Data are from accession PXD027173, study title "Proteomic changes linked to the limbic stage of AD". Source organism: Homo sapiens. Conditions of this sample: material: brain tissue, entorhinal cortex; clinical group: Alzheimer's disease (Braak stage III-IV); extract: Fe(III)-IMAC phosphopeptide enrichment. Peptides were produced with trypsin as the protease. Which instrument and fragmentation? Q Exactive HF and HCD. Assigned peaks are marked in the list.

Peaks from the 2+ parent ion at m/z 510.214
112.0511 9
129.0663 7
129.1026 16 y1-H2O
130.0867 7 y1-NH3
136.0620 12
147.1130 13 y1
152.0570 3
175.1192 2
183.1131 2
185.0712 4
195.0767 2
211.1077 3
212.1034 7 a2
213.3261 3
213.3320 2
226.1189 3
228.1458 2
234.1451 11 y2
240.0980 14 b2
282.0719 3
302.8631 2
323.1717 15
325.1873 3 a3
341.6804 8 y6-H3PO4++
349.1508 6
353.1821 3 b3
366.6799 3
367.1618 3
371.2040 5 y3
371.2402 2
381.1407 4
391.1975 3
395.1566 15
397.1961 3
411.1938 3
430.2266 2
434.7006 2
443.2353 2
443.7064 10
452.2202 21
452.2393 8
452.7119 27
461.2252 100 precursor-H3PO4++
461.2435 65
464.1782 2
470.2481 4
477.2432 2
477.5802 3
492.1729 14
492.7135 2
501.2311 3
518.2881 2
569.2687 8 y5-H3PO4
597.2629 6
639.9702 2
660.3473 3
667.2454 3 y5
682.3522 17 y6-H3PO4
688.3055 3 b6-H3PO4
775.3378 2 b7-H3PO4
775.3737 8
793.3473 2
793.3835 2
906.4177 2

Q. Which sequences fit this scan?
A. [Gln->pyro-Glu]-QQLS[Phospho]EHSK (99%)